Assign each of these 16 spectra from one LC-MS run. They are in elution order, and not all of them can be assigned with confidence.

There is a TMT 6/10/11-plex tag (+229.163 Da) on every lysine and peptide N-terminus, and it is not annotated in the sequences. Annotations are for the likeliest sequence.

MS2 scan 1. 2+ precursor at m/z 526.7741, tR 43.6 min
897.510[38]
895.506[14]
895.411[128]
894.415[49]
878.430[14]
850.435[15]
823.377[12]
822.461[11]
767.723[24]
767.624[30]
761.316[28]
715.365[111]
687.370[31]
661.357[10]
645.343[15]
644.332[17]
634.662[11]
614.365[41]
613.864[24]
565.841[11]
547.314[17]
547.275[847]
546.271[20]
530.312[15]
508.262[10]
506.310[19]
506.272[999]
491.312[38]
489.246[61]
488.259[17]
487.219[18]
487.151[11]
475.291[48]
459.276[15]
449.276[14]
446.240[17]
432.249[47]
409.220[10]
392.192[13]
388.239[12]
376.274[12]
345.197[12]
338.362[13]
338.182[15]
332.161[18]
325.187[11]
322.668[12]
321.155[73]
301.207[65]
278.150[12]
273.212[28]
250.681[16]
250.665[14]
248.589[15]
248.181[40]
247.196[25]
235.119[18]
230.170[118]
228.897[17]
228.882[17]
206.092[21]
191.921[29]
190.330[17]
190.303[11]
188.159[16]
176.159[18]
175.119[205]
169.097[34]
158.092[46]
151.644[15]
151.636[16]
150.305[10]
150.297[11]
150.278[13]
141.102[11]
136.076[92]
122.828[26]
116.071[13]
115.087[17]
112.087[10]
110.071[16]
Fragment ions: 175.119 = y1 +R | 338.182 = y2 +Y | 409.220 = y3 +A | 506.272 = y4 +P | 301.207 = b1 +A | 432.249 = b2 +M | 547.275 = b3 +D | 644.332 = b4 +P | 715.365 = b5 +A | 878.430 = b6 +Y | 158.092 = y1-NH3 | 321.155 = y2-NH3 | 392.192 = y3-NH3 | 488.259 = y4-H2O | 489.246 = y4-NH3 | 273.212 = a1 | 687.370 = a5 | 850.435 = a6 | 141.102 = int(PA-CO) | 169.097 = int(PA) | 332.161 = int(PAY) | 112.087 = imm(R-NH3) | 136.076 = imm(Y) | 230.170 = tag ion
Candidates:
  AMDPAYR	90%
Bonds covered: 6 of 6

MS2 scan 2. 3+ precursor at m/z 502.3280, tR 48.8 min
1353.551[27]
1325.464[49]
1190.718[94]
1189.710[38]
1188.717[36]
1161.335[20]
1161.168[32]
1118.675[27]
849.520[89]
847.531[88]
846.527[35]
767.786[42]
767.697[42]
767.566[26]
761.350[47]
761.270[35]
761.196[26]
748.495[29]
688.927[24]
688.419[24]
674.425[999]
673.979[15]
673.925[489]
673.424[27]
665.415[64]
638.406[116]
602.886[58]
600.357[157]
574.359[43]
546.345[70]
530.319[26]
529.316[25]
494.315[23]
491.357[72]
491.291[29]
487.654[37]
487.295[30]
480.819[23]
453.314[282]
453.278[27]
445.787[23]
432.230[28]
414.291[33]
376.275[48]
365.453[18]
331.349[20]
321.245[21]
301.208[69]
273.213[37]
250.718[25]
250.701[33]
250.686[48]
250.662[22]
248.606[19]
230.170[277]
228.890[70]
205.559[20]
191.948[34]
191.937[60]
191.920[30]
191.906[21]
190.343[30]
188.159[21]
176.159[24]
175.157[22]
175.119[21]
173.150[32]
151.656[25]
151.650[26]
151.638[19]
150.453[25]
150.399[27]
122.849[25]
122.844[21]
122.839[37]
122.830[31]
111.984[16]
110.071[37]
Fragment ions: 376.275 = y1 +K | 453.314 = y4²⁺ +TAK | 546.345 = y6²⁺ +AD | 602.886 = y7²⁺ +L | 301.208 = b1 +A | 414.291 = b2 +L | 600.357 = b4 +AD | 273.213 = a1 | 230.170 = tag ion
Candidates:
  ALADTAKK	45%

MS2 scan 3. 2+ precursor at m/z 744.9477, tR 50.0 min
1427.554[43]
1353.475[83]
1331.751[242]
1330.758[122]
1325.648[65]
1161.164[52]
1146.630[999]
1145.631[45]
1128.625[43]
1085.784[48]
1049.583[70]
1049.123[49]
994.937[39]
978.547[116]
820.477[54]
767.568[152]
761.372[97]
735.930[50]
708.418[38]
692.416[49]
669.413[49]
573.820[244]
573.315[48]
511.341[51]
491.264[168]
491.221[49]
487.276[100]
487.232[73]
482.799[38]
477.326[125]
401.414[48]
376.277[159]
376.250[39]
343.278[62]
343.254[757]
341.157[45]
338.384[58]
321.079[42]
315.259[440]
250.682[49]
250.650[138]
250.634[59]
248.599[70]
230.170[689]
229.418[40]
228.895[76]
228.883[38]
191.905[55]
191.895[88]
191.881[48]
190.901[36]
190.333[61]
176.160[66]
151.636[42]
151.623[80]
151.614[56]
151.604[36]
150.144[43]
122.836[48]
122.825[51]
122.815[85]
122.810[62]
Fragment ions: 376.277 = y1 +K | 477.326 = y2 +T | 692.416 = y4 +SQ | 820.477 = y5 +Q | 978.547 = y7 +GT | 1049.583 = y8 +A | 1146.630 = y9 +P | 573.820 = y9²⁺ | 343.254 = b1 +I | 511.341 = b3 +PA | 669.413 = b5 +GT | 1128.625 = y9-H2O | 315.259 = a1 | 230.170 = tag ion
Candidates:
  IPAGTQSQTK	90%
Bonds covered: 7 of 9

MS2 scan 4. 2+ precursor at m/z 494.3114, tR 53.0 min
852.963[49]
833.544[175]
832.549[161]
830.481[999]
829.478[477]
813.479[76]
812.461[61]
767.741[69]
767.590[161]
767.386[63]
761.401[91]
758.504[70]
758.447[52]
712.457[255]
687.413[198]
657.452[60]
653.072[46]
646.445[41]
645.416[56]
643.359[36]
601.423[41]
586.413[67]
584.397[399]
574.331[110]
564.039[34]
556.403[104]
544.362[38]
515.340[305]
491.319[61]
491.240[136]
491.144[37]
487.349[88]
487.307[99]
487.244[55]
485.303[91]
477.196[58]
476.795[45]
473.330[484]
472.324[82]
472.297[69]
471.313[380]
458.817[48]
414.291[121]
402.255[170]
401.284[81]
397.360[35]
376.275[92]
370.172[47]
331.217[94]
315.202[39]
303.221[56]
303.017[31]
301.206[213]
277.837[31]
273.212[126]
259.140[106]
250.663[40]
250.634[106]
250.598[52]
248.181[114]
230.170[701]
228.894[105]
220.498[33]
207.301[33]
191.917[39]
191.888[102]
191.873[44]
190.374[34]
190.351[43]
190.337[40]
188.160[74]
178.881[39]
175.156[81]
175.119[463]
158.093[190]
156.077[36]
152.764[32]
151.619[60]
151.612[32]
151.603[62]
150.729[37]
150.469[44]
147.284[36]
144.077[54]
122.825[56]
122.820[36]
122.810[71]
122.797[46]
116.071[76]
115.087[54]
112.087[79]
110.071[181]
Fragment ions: 175.119 = y1 +R | 574.331 = y5 | 687.413 = y6 +L | 301.206 = b1 +A | 414.291 = b2 +L | 471.313 = b3 +G | 584.397 = b4 +I | 712.457 = b5 +Q | 158.093 = y1-NH3 | 259.140 = y2-NH3 | 273.212 = a1 | 556.403 = a4 | 485.303 = prec-H2O²⁺ | 112.087 = imm(R-NH3) | 230.170 = tag ion
Candidates:
  ALGIQTR	80%

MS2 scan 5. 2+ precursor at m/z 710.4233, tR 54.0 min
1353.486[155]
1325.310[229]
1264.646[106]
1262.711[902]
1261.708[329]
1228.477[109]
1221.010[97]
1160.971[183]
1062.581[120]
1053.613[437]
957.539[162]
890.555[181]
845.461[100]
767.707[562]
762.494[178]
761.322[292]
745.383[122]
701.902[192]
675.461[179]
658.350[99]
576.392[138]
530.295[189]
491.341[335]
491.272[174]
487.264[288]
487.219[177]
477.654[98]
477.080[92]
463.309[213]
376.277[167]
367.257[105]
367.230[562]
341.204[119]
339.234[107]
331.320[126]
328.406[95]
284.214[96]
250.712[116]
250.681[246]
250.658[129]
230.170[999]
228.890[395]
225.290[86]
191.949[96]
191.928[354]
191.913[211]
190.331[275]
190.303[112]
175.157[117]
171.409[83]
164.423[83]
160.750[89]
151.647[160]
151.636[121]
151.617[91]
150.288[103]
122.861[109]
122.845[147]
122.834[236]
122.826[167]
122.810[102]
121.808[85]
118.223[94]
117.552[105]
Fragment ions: 376.277 = y1 +K | 463.309 = y2 +S | 576.392 = y3 +L | 675.461 = y4 +V | 762.494 = y5 +S | 890.555 = y6 +Q | 1053.613 = y7 +Y | 367.230 = b1 +H | 530.295 = b2 +Y | 658.350 = b3 +Q | 745.383 = b4 +S | 957.539 = b6 +VL | 339.234 = a1 | 701.902 = prec-NH3²⁺ | 230.170 = tag ion
Candidates:
  HYQSVLSK	99%
Bonds covered: 7 of 7

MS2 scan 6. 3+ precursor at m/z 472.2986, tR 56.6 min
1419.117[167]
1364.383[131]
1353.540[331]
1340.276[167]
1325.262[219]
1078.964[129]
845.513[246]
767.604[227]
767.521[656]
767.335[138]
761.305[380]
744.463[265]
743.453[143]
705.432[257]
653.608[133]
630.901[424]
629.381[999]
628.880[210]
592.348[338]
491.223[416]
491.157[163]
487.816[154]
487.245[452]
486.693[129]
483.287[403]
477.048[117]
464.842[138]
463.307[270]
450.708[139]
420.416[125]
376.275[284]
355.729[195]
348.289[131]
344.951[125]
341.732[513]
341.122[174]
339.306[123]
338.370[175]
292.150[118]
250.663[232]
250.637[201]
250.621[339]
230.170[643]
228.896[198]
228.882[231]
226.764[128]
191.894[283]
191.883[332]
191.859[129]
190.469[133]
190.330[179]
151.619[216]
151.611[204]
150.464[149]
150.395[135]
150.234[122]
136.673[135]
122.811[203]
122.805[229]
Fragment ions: 376.275 = y1 +K | 463.307 = y2 +S | 592.348 = y3 +E | 705.432 = y4 +L | 250.663 = b2²⁺ +RN | 355.729 = b4²⁺ +PL | 483.287 = b2-NH3 | 230.170 = tag ion
Candidates:
  RNPLLESK	80%

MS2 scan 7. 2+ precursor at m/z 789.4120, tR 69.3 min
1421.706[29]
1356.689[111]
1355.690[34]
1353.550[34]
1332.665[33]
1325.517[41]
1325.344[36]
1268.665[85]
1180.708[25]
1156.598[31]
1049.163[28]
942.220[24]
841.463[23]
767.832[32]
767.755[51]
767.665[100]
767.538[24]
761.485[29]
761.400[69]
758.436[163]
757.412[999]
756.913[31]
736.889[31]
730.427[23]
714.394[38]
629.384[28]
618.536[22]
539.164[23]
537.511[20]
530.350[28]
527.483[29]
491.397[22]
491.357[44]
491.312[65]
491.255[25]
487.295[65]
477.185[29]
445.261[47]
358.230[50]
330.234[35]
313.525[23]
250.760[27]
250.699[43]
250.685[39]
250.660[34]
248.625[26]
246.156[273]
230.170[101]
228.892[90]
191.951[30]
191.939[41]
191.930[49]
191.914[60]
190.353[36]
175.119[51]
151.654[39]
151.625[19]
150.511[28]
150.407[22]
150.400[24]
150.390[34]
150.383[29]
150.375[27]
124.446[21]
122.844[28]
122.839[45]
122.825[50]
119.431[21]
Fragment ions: 175.119 = y1 +R | 246.156 = y2 +A | 358.230 = b1 +Q | 445.261 = b2 +S | 629.384 = b4 +IA | 1332.665 = b10 | 1156.598 = y11-CH4SO | 841.463 = b6-CH4SO | 1268.665 = b10-CH4SO | 330.234 = a1 | 530.350 = a3 | 757.412 = prec-CH4SO²⁺ | 230.170 = tag ion
Candidates:
  QSIAEM[+15.9949]VNVDAR	80%

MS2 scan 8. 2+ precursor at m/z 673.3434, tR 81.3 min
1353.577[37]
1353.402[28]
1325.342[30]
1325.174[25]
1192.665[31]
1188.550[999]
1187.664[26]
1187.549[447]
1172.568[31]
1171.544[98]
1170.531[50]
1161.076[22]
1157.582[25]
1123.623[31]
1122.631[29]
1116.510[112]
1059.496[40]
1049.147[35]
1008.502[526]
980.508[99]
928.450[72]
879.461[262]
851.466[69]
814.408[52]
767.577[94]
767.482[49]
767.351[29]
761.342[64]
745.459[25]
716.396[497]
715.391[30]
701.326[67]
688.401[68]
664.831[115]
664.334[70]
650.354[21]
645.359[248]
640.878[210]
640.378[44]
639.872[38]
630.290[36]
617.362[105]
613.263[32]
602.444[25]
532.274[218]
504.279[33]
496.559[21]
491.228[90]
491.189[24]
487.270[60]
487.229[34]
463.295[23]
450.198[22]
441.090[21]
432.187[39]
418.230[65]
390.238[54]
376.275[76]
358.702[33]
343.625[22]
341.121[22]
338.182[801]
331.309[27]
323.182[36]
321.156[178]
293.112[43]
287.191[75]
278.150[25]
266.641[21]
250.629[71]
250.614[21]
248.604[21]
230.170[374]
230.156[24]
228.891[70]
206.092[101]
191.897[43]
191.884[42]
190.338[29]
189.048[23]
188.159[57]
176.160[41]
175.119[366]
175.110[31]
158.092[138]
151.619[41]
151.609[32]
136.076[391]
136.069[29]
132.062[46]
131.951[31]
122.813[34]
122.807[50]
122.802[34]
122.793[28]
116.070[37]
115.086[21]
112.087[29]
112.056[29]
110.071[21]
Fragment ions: 175.119 = y1 +R | 338.182 = y2 +Y | 630.290 = y4 +YE | 701.326 = y5 +A | 814.408 = y6 +L | 928.450 = y7 +N | 1059.496 = y8 +M | 287.191 = b1 +G | 418.230 = b2 +M | 532.274 = b3 +N | 645.359 = b4 +L | 716.396 = b5 +A | 879.461 = b6 +Y | 1008.502 = b7 +E | 158.092 = y1-NH3 | 321.156 = y2-NH3 | 450.198 = y3-NH3 | 613.263 = y4-NH3 | 390.238 = a2 | 504.279 = a3 | 617.362 = a4 | 688.401 = a5 | 851.466 = a6 | 980.508 = a7 | 664.334 = prec-H2O²⁺ | 664.831 = prec-NH3²⁺ | 293.112 = int(YE) | 112.087 = imm(R-NH3) | 136.076 = imm(Y) | 230.170 = tag ion
Candidates:
  GMNLAYEYR	99%
Bonds covered: 8 of 8

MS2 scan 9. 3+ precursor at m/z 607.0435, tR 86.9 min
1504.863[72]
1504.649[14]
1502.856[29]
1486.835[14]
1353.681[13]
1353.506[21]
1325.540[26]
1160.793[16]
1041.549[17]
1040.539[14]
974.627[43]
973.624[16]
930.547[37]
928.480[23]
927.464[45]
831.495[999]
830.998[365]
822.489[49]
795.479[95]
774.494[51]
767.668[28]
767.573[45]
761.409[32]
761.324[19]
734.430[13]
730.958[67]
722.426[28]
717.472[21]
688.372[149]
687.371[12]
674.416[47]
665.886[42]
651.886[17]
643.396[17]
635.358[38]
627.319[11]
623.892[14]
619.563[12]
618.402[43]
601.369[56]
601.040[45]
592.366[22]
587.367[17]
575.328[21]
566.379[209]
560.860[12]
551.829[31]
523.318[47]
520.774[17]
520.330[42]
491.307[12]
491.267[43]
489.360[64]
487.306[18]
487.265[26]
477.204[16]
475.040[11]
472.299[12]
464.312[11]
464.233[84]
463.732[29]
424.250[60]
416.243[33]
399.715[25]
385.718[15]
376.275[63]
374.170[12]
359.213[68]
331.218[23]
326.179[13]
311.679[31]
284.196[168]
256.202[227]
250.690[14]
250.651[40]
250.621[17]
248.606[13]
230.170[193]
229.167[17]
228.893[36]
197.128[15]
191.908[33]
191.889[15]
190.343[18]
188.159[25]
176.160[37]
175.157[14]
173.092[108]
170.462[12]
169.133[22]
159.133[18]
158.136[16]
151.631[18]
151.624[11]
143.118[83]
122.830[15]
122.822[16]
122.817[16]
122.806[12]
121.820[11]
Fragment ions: 376.275 = y1 +K | 489.360 = y2 +L | 618.402 = y3 +E | 717.472 = y4 +V | 774.494 = y5 +G | 566.379 = y6²⁺ +K | 623.892 = y7²⁺ +D | 674.416 = y8²⁺ +T | 730.958 = y9²⁺ +L | 359.213 = b1 +E | 472.299 = b2 +L | 688.372 = b4 +TD | 523.318 = b5²⁺ +K | 551.829 = b6²⁺ +G | 601.369 = b7²⁺ +V | 665.886 = b8²⁺ +E | 722.426 = b9²⁺ +L | 331.218 = a1 | 601.040 = prec-H2O³⁺ | 643.396 = int(KGVE) | 230.170 = tag ion
Candidates:
  ELTDKGVELK	99%
Bonds covered: 9 of 9

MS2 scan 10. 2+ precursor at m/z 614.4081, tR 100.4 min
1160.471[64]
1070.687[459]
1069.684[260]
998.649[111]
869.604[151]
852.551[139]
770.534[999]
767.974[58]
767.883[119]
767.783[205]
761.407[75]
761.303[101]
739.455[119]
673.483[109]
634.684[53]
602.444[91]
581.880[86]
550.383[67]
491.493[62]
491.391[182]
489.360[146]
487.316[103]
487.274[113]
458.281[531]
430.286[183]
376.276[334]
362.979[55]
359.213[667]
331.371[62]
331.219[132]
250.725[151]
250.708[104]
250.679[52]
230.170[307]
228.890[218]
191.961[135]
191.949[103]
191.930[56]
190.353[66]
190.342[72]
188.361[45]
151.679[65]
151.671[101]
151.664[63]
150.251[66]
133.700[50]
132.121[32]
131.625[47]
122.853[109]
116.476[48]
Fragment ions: 376.276 = y1 +K | 489.360 = y2 +I | 602.444 = y3 +L | 673.483 = y4 +A | 770.534 = y5 +P | 869.604 = y6 +V | 359.213 = b1 +E | 458.281 = b2 +V | 739.455 = b5 +PAL | 331.219 = a1 | 430.286 = a2 | 230.170 = tag ion
Candidates:
  EVPALIK	95%
Bonds covered: 6 of 6

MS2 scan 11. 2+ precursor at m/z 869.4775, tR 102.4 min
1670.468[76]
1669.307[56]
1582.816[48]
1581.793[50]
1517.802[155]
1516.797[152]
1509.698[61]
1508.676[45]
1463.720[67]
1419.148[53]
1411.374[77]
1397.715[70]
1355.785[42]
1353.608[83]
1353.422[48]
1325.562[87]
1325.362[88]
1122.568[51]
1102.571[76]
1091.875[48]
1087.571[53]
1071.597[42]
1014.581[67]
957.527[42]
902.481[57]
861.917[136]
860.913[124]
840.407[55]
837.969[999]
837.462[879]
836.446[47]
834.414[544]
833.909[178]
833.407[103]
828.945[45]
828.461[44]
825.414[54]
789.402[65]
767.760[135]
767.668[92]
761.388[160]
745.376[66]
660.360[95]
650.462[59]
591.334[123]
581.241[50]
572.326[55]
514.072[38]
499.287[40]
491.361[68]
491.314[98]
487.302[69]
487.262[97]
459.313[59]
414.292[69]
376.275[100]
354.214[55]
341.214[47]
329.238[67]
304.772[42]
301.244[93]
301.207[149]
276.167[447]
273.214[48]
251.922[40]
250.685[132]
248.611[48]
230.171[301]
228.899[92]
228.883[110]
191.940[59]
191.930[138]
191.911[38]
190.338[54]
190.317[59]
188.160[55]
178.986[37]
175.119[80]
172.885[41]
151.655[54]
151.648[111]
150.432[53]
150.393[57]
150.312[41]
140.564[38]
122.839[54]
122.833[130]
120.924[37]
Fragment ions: 376.275 = y1 +K | 836.446 = y5 | 301.207 = b1 +A | 414.292 = b2 +L | 660.360 = b4 +MD | 789.402 = b5 +E | 902.481 = b6 +L | 1087.571 = b8 +NA | 459.313 = y2-CH4SO | 1014.581 = y7-CH4SO | 273.214 = a1 | 230.171 = tag ion
Candidates:
  ALMDELNAQM[+15.9949]K	90%
Bonds covered: 7 of 10

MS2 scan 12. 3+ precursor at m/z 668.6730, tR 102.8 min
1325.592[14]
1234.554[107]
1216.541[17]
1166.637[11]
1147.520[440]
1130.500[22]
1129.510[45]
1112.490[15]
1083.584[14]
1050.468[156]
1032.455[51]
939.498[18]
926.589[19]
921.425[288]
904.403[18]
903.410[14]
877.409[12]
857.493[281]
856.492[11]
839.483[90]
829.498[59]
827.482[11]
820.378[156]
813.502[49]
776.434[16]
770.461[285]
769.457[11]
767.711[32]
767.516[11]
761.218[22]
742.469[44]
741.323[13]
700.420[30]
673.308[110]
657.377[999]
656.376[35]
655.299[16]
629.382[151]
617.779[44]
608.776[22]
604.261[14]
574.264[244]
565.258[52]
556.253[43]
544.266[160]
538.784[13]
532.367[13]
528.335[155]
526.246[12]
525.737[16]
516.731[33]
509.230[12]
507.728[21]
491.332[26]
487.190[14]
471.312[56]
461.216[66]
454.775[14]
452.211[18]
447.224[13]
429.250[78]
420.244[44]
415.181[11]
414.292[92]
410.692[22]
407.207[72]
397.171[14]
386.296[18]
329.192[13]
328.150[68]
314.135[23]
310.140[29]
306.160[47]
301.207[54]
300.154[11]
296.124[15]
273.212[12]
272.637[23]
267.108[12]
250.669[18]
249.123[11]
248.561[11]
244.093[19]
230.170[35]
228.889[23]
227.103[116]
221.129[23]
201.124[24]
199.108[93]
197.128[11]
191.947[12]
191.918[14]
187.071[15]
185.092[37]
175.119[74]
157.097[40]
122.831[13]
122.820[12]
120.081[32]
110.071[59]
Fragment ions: 175.119 = y1 +R | 306.160 = y2 +M | 407.207 = y3 +T | 544.266 = y4 +H | 272.637 = y4²⁺ | 673.308 = y5 +E | 820.378 = y6 +F | 410.692 = y6²⁺ | 921.425 = y7 +T | 461.216 = y7²⁺ | 1050.468 = y8 +E | 525.737 = y8²⁺ | 1147.520 = y9 +P | 574.264 = y9²⁺ | 1234.554 = y10 +S | 617.779 = y10²⁺ | 301.207 = b1 +A | 414.292 = b2 +I | 471.312 = b3 +G | 528.335 = b4 +G | 657.377 = b5 +E | 770.461 = b6 +I | 857.493 = b7 +S | 1083.584 = b9 +PE | 655.299 = y5-H2O | 328.150 = y5-H2O²⁺ | 903.410 = y7-H2O | 904.403 = y7-NH3 | 452.211 = y7-H2O²⁺ | 1032.455 = y8-H2O | 516.731 = y8-H2O²⁺ | 1129.510 = y9-H2O | 1130.500 = y9-NH3 | 565.258 = y9-H2O²⁺ | 1216.541 = y10-H2O | 608.776 = y10-H2O²⁺ | 839.483 = b7-H2O | 273.212 = a1 | 386.296 = a2 | 629.382 = a5 | 742.469 = a6 | 829.498 = a7 | 157.097 = int(SP-CO) | 185.092 = int(SP) | 187.071 = int(GE) | 199.108 = int(PE-CO) | 201.124 = int(IS) | 221.129 = int(TF-CO) | 227.103 = int(PE) | 244.093 = int(GGE) | 249.123 = int(TF) | 267.108 = int(EH) | 296.124 = int(SPE-H2O) | 300.154 = int(GEI) | 314.135 = int(SPE) | 415.181 = int(SPET) | 604.261 = int(PETFE) | 741.323 = int(PETFEH) | 110.071 = imm(H) | 120.081 = imm(F) | 230.170 = tag ion
Candidates:
  AIGGEISPETFEHTMR	99%
Bonds covered: 15 of 15

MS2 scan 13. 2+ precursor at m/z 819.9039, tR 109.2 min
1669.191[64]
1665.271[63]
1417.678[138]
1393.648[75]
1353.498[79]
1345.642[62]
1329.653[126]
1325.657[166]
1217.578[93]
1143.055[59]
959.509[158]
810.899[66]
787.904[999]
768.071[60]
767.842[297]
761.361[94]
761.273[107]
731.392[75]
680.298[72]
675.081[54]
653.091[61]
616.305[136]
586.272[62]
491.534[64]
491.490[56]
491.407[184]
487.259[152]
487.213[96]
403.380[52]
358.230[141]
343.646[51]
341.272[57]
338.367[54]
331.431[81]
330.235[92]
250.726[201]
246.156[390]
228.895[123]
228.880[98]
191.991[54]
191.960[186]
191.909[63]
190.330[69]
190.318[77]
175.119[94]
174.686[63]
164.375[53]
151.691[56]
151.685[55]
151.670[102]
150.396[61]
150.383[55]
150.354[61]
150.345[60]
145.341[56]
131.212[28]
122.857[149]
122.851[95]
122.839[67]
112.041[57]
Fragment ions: 175.119 = y1 +R | 246.156 = y2 +A | 680.298 = y6 | 358.230 = b2 +GA | 731.392 = b5 +PFE | 959.509 = b7 +ID | 1393.648 = b11 | 616.305 = y6-CH4SO | 1217.578 = y11-CH4SO | 1329.653 = b11-CH4SO | 330.235 = a2 | 787.904 = prec-CH4SO²⁺ | 810.899 = prec-H2O²⁺
Candidates:
  GAPFEIDTAM[+15.9949]DAR	90%
Bonds covered: 5 of 12

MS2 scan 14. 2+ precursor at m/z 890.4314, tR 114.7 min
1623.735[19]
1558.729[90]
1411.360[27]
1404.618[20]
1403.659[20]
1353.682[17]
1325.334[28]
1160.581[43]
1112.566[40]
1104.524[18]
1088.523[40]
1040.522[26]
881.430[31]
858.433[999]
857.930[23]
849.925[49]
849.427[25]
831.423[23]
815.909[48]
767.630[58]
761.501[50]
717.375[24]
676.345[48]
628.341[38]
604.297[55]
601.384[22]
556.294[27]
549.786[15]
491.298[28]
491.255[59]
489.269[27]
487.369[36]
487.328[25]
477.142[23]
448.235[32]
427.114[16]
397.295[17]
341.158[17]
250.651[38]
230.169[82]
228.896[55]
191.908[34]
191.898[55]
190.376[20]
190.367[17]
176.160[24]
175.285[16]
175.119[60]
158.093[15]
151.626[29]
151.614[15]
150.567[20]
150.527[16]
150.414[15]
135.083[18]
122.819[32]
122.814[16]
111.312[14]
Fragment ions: 175.119 = y1 +R | 448.235 = y4 +AAM | 676.345 = y6 +VE | 1160.581 = y11 | 1104.524 = b8 | 1403.659 = b11 +VEA | 158.093 = y1-NH3 | 556.294 = b3-CH4SO | 1040.522 = b8-CH4SO | 858.433 = prec-CH4SO²⁺ | 881.430 = prec-H2O²⁺ | 230.169 = tag ion
Candidates:
  M[+15.9949]QDLNAADVEAAMR	80%
  MQDLNAADVEAAM[+15.9949]R	10%
Localization is not certain.

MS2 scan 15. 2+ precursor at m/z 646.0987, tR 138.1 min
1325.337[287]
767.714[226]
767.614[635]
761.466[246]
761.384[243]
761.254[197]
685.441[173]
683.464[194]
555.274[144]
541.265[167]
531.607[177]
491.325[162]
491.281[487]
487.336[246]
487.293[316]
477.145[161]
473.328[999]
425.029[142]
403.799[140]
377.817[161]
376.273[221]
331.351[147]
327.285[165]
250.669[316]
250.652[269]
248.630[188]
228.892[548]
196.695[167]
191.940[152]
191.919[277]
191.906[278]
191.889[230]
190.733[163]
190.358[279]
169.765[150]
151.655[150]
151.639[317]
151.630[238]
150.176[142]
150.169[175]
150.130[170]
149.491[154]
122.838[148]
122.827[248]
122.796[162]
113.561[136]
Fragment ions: no assignments
Candidates: unknown

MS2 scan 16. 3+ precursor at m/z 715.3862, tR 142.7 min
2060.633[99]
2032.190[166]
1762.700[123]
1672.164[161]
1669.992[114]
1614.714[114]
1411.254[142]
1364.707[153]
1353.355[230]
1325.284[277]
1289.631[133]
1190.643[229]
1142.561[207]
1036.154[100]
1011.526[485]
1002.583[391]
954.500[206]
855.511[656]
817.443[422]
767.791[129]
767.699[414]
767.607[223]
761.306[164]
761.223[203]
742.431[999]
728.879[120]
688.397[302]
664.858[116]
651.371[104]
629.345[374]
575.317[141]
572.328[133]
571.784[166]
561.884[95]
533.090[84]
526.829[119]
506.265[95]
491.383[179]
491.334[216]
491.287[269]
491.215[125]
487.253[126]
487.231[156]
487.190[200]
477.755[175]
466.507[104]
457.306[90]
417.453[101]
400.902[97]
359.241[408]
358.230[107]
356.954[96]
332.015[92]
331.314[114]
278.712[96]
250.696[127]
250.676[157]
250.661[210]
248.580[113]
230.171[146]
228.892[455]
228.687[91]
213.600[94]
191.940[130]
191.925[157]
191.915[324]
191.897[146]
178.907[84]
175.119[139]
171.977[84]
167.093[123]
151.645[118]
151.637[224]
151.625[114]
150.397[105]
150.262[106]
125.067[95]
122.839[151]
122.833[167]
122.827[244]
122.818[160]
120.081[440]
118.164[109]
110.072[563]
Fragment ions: 175.119 = y1 +R | 359.241 = y3 +AI | 575.317 = y5 +TD | 688.397 = y6 +L | 817.443 = y7 +E | 954.500 = y8 +H | 477.755 = y8²⁺ | 1011.526 = y9 +G | 506.265 = y9²⁺ | 1142.561 = y10 +M | 571.784 = y10²⁺ | 1289.631 = y11 +F | 358.230 = b1 +Q | 572.328 = b3 +VD | 629.345 = b4 +G | 742.431 = b5 +L | 855.511 = b6 +I | 1002.583 = b7 +F | 1190.643 = b9 +MG | 728.879 = b11²⁺ +HE | 110.072 = imm(H) | 120.081 = imm(F) | 230.171 = tag ion
Candidates:
  QVDGLIFMGHELTDAIR	99%
Bonds covered: 13 of 16

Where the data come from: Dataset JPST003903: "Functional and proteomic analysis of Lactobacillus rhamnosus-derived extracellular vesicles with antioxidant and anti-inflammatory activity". The analysed material came from Lacticaseibacillus rhamnosus. The study compares the proteomes of naturally secreted extracellular vesicles (EVs) and artificially generated cell-derived vesicles (CDVs) from a water kefir isolate of Lactobacillus rhamnosus. The vesicle types were also compared in antioxidant and anti-inflammatory cell assays. Six samples were TMT 6-plex labelled and pooled into one LC-MS/MS run. Sample details: strain: BS-Pro-8 (KCTC 15876BP); material: bacterial vesicles (extracellular vesicles and cell-derived vesicles, pooled); method: TMT 6-plex, nano-LC C18, Orbitrap Exploris 480; tmt channels: extracellular vesicles and cell-derived vesicles. The peptides come from proteins digested with trypsin. Frag. method: HCD.